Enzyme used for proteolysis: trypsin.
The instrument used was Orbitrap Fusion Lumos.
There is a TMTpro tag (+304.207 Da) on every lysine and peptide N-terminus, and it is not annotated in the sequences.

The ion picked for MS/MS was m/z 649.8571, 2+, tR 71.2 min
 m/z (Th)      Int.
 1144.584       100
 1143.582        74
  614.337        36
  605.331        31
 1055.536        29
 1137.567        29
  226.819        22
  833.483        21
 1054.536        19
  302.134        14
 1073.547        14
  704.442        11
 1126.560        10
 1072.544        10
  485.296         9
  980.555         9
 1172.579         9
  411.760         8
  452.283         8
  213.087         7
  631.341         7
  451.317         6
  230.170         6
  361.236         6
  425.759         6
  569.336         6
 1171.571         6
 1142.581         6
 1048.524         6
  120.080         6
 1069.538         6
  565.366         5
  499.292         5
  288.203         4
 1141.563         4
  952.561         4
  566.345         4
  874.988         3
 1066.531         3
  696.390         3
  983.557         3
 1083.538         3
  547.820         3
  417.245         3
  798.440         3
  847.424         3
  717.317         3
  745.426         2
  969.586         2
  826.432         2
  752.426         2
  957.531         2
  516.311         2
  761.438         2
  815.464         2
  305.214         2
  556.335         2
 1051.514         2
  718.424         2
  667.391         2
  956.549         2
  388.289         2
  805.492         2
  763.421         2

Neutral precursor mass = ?
1297.700 Da, obtained as 2 × (m/z − 1.00728).

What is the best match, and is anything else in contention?
FIREFPDA
Posterior probability: 99%

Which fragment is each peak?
{"302.134": "y3", "847.424": "y7", "452.283": "b1", "565.366": "b2", "425.759": "b4^2+", "499.292": "b5^2+", "547.820": "b6^2+", "605.331": "b7^2+", "717.317": "y6-NH3", "704.442": "b3-NH3", "833.483": "b4-NH3", "417.245": "b4-NH3^2+", "980.555": "b5-NH3", "120.080": "immonium F", "305.214": "tag ion"}

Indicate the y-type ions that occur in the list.
y3 and y7.

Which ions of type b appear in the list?
b1, b2, b4, b5, b6 and b7.

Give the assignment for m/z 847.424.
The ion y7 gives the peak at m/z 847.424; it corresponds to the last 7 residues (IREFPDA), charge 1+.